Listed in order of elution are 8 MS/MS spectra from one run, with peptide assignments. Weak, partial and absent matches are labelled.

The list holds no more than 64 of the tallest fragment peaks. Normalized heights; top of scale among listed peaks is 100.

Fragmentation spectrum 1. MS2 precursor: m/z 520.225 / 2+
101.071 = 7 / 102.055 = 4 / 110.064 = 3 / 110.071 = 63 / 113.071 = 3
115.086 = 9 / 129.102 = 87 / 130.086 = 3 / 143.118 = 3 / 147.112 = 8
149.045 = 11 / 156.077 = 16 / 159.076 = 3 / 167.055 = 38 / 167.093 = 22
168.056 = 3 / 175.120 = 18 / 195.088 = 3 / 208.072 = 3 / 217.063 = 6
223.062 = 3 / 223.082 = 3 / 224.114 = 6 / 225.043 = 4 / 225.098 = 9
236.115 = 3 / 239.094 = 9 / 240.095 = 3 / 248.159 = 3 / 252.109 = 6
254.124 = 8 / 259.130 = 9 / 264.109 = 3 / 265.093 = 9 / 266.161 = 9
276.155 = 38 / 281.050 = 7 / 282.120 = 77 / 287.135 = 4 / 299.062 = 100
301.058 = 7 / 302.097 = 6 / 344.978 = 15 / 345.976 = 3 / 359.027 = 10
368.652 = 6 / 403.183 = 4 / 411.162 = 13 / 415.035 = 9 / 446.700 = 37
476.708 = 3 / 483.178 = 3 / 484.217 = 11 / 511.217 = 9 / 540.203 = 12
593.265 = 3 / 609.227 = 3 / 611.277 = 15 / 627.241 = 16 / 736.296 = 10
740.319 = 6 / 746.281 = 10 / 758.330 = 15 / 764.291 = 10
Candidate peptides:
#1 SH[Carbamidomethyl]EESHKE (40%)
#2 [Carbamidomethyl]-SHEESHKE (30%)
#3 anything else (30%)
Precursor neutral mass: 1038.435 Da
Labelled peaks, assuming the first: y2 = 276.16, y6 = 758.33, y7^2 = 476.71, b2 = 282.12, b3 = 411.16, b4 = 540.20, b5 = 627.24, b6 = 764.29, b7^2 = 446.70, y2-17 = 259.13, y5-18 = 611.28, y6-18 = 740.32, b2-18 = 264.11, b5-18 = 609.23, b6-18 = 746.28, a2 = 254.12, a6 = 736.30, precursor-18^2 = 511.22, int SH = 225.10, int HK = 266.16, immonium E = 102.06, immonium H = 110.07

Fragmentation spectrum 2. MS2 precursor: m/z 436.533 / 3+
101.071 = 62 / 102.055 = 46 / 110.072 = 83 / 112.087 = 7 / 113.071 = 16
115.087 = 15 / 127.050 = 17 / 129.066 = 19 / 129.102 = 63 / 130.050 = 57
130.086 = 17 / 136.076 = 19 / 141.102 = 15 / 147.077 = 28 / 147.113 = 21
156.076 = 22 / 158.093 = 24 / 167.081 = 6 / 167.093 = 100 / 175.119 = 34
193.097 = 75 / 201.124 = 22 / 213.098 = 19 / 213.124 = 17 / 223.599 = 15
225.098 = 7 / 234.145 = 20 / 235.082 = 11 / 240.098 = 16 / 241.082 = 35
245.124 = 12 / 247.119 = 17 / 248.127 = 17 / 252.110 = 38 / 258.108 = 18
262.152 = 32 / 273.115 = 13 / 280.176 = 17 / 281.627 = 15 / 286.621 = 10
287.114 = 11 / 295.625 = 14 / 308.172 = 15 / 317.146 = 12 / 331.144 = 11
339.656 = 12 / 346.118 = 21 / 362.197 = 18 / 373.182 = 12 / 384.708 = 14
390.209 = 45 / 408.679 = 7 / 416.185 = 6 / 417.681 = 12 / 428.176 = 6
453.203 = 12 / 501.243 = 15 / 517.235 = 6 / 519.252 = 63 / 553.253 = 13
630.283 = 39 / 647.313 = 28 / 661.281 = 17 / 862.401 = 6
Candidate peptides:
#1 NHH[Carbamidomethyl]GSAQEQSR (70%)
#2 anything else (30%)
Precursor neutral mass: 1306.577 Da
Labelled peaks: y1 = 175.12, y2 = 262.15, y3 = 390.21, y4 = 519.25, y5 = 647.31, y8 = 862.40, b2 = 252.11, b3^2 = 223.60, b5^2 = 295.63, b6 = 661.28, b6^2 = 331.14, y1-17 = 158.09, y2-17 = 245.12, y3-17 = 373.18, y4-18 = 501.24, y5-17 = 630.28, b2-17 = 235.08, b3-18 = 428.18, b5-18^2 = 286.62, b5-17^2 = 287.11, immonium Q = 101.07, immonium E = 102.06, immonium H = 110.07, immonium R-17 = 112.09

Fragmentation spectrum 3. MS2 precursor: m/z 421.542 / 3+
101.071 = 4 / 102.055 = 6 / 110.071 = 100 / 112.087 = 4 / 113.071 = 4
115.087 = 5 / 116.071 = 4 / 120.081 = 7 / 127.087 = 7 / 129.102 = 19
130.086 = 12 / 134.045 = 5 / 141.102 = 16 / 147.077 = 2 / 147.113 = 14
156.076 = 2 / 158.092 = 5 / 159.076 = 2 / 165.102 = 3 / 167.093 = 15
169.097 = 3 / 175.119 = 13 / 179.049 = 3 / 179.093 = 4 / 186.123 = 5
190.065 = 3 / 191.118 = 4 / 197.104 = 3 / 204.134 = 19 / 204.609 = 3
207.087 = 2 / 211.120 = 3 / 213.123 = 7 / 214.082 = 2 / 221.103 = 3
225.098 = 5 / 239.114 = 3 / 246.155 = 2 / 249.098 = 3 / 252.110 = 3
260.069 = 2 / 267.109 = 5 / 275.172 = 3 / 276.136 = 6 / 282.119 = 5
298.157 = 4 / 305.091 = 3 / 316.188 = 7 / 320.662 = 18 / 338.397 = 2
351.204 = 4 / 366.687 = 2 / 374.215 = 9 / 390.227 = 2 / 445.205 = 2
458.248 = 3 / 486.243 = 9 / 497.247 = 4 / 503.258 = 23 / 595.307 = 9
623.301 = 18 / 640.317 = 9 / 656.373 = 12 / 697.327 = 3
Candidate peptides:
#1 [Carbamidomethyl]-RQGSHHEQAR (70%)
#2 anything else (30%)
Precursor neutral mass: 1261.604 Da
Labelled peaks: y1 = 175.12, y2 = 246.16, y3 = 374.22, y4 = 503.26, y5 = 640.32, y5^2 = 320.66, b4 = 486.24, b5 = 623.30, b7^2 = 445.21, y1-17 = 158.09, a4 = 458.25, a5 = 595.31, int SH-28 = 197.10, int SH-18 = 207.09, int SH = 225.10, int HE-28 = 239.11, int HE-18 = 249.10, int HE = 267.11, int GSH = 282.12, immonium Q = 101.07, immonium E = 102.06, immonium H = 110.07, immonium R-17 = 112.09

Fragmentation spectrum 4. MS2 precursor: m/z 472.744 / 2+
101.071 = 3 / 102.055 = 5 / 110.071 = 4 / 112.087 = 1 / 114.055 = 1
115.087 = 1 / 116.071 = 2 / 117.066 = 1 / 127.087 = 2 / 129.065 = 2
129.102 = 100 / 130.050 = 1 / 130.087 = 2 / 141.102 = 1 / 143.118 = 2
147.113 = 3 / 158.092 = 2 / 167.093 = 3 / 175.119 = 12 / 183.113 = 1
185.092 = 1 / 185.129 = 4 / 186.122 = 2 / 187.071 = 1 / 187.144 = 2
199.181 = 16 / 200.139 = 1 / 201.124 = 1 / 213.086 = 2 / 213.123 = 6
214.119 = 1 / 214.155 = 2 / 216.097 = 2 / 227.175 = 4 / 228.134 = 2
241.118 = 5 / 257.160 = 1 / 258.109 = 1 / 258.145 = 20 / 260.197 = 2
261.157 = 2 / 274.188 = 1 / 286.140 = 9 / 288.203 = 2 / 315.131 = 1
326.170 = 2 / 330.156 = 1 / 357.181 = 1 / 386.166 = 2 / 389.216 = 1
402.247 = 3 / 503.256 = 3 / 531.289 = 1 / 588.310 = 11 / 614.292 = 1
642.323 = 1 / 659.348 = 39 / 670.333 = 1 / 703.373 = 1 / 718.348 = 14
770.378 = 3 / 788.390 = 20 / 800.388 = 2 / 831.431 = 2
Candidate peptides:
#1 [Carbamidomethyl]-VEAGEQVR (85%)
#2 anything else (15%)
Calculated mass: 943.4723 Da
Precursor neutral mass: 943.473 Da
Order taken from the database: none
Labelled peaks: y1 = 175.12, y2 = 274.19, y3 = 402.25, y4 = 531.29, y5 = 588.31, y6 = 659.35, y7 = 788.39, b2 = 286.14, b3 = 357.18, y1-17 = 158.09, y2-17 = 257.16, y6-17 = 642.32, a1 = 129.10, a2 = 258.15, int AG = 129.07, int GE = 187.07, int QV-28 = 200.14, int QV = 228.13, int EQ = 258.11, int GEQ = 315.13, int AGEQ = 386.17, immonium Q = 101.07, immonium E = 102.06, immonium R-17 = 112.09

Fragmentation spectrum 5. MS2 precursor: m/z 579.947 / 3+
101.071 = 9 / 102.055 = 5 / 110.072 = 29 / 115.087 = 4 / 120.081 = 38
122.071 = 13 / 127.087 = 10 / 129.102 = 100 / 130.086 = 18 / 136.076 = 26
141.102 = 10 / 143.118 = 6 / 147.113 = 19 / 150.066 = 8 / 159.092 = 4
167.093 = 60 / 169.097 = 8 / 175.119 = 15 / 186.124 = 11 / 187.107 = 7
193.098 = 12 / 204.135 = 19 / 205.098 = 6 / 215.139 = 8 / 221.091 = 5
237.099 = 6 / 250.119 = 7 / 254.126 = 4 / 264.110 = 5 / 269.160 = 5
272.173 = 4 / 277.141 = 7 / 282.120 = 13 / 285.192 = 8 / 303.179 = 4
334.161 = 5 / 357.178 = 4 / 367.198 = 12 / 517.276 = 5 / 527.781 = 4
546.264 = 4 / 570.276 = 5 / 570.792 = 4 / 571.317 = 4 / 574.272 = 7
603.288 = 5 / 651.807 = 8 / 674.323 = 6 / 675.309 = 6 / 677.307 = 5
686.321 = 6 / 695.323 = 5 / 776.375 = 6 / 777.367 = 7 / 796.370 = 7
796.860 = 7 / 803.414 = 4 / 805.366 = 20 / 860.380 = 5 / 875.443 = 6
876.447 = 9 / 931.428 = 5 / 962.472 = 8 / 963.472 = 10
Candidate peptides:
#1 KGYSPTH[Carbamidomethyl]REEEYGK (40%)
#2 KGYSPTHREEE[Carbamidomethyl]YGK (10%)
#3 KGYSPTHRE[Carbamidomethyl]EEYGK (10%)
#4 KGYSPTHREE[Carbamidomethyl]EYGK (10%)
#5 anything else (30%)
Precursor neutral mass: 1736.819 Da
Labelled peaks, assuming the first: y1 = 147.11, y2 = 204.14, y3 = 367.20, y10^2 = 651.81, y11^2 = 695.32, y13^2 = 805.37, b2 = 186.12, b11^2 = 686.32, y1-18 = 129.10, y1-17 = 130.09, y2-17 = 187.11, y13-17^2 = 796.86, b2-17 = 169.10, precursor-17^3 = 574.27, immonium E = 102.06, immonium H = 110.07, immonium Y = 136.08

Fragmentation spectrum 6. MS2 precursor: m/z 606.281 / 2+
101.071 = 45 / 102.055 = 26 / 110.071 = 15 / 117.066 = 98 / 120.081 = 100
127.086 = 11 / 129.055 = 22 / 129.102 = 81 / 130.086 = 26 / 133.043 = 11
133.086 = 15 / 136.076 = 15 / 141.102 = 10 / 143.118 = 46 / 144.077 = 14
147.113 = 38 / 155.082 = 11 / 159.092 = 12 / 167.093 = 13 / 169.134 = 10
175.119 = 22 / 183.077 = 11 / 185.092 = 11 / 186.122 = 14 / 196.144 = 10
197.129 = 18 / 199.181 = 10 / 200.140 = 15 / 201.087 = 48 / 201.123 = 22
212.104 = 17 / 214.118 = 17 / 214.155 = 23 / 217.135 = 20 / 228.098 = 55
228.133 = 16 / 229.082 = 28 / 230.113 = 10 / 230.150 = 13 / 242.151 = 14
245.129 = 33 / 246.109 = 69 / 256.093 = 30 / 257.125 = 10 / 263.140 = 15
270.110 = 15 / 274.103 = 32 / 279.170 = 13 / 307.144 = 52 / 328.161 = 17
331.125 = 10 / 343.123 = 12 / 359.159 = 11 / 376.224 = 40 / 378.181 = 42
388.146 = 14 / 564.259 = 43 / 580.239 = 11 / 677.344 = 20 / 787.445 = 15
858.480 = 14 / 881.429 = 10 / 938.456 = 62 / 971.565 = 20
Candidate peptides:
#1 [Carbamidomethyl]-SEGGFIWAC[Carbamidomethyl]K (70%)
#2 anything else (30%)
Precursor neutral mass: 1210.547 Da
Labelled peaks: y1 = 147.11, y2 = 307.14, y3 = 378.18, y4 = 564.26, y5 = 677.34, y7 = 881.43, y8 = 938.46, b2 = 274.10, b3 = 331.13, b4 = 388.15, y1-18 = 129.10, y1-17 = 130.09, b2-18 = 256.09, a1 = 117.07, a2 = 246.11, immonium E = 102.06, immonium F = 120.08, immonium C(cam) = 133.04, immonium W = 159.09

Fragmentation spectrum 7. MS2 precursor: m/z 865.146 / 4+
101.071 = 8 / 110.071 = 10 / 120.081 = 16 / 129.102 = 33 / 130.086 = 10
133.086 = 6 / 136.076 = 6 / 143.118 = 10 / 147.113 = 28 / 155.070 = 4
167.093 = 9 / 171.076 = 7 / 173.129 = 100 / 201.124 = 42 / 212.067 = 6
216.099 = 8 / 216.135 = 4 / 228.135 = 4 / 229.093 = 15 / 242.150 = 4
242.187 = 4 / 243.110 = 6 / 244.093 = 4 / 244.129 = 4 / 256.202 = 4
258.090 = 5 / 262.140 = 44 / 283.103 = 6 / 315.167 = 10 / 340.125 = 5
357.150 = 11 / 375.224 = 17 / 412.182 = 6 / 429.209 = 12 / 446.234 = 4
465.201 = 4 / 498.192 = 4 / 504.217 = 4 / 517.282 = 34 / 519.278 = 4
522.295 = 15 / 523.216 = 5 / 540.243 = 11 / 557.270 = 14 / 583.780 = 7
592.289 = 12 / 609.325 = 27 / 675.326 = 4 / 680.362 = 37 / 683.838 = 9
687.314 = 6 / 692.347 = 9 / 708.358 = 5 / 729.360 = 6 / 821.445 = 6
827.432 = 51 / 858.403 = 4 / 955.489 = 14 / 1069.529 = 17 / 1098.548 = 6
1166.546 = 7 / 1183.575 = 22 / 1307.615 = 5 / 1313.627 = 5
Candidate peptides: not identified
Precursor neutral mass: 3456.555 Da

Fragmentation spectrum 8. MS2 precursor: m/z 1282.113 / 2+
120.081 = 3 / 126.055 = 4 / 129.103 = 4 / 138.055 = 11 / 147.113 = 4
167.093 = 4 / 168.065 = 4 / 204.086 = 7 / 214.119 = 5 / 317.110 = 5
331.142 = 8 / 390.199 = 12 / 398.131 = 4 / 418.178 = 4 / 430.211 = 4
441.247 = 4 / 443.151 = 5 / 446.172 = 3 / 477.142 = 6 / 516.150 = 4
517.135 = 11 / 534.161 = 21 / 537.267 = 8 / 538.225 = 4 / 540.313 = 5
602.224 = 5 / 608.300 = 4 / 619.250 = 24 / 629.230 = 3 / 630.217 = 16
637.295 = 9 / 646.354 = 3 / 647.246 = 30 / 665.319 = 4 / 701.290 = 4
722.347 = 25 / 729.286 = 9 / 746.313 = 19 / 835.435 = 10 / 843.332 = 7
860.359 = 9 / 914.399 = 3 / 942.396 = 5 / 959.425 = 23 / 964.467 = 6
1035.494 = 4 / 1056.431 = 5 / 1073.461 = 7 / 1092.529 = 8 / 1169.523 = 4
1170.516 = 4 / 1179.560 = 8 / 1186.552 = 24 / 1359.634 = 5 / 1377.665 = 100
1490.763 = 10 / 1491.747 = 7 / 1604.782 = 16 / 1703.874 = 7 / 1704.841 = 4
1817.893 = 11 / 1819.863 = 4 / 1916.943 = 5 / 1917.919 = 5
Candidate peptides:
#1 [Carbamidomethyl]-GSDC[Carbamidomethyl]GIVNVNIPTSGAEIGGAFGGEK (30%)
#2 GSD[Carbamidomethyl]C[Carbamidomethyl]GIVNVNIPTSGAEIGGAFGGEK (20%)
#3 anything else (50%)
Precursor neutral mass: 2562.211 Da
Labelled peaks, assuming the first: y1 = 147.11, y4 = 390.20, y5 = 537.27, y6 = 608.30, y7 = 665.32, y8 = 722.35, y9 = 835.44, y10 = 964.47, y11 = 1035.49, y12 = 1092.53, y13 = 1179.56, y15 = 1377.67, y16 = 1490.76, y17 = 1604.78, y18 = 1703.87, y19 = 1817.89, y20 = 1916.94, b3 = 317.11, b4 = 477.14, b5 = 534.16, b6 = 647.25, b7 = 746.31, b8 = 860.36, b9 = 959.43, b10 = 1073.46, b11 = 1186.55, y1-18 = 129.10, y15-18 = 1359.63, b5-18 = 516.15, b6-18 = 629.23, b8-17 = 843.33, b9-17 = 942.40, b10-17 = 1056.43, b11-17 = 1169.52, a6 = 619.25, int VN = 214.12, int C[Carbamidomethyl]GI = 331.14, int C[Carbamidomethyl]GIV = 430.21, int NVNI = 441.25, int DC[Carbamidomethyl]GI = 446.17, immonium F = 120.08

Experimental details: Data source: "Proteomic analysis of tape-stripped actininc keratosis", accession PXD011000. This one is from Homo sapiens. The sample: material: skin stratum corneum (tape strip); clinical group: actinic keratosis lesion. The peptides result from digestion with trypsin. The instrument in this experiment was Q Exactive; ions were fragmented by HCD.